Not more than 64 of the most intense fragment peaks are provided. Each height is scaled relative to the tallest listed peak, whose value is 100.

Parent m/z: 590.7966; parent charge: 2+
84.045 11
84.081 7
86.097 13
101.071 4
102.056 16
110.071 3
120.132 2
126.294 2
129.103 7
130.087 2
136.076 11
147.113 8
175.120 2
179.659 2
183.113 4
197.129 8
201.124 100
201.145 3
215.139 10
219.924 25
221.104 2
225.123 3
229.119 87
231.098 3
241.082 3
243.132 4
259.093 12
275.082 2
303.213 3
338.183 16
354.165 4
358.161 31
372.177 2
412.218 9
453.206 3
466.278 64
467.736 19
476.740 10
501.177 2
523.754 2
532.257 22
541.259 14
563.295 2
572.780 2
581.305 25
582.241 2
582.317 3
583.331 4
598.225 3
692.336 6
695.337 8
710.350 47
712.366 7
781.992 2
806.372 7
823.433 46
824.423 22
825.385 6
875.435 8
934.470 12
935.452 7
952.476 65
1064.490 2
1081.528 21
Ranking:
  VEELEDYRK (99%)
Mods: none
Monoisotopic mass: 1179.5772 Da
Error: +1.3 ppm
From protein: Titin (sls, Q9I7U4)
Position in protein: 865-873
Peak assignments: 84.045 (imm(E-H2O)), 84.081 (imm(K-NH3)), 86.097 (imm(L/I)), 102.056 (imm(E)), 129.103 (y1-H2O+), 130.087 (y1-NH3+), 136.076 (imm(Y)), 147.113 (y1+), 201.124 (a2+), 215.139 (internal EL-CO), 225.123 (internal EL-H2O), 229.119 (b2+), 231.098 (internal EE-CO), 241.082 (internal EE-H2O), 243.132 (internal EL), 259.093 (internal EE), 303.213 (y2+), 354.165 (internal EEL-H2O), 358.161 (b3+), 372.177 (internal EEL), 412.218 (y6++), 466.278 (y3+), 467.736 (y7-H2O++), 476.740 (y7++), 532.257 (y8-H2O++), 541.259 (y8++), 563.295 (y4-H2O+), 581.305 (y4+), 692.336 (y5-H2O+), 710.350 (y5+), 823.433 (y6+), 934.470 (y7-H2O+), 935.452 (y7-NH3+), 952.476 (y7+), 1064.490 (y8-NH3+)

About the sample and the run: Origin (species): Drosophila melanogaster. Sample conditions: material: flight muscle. Protein cleavage by trypsin. The instrument was Q Exactive HF, and the fragmentation method was HCD.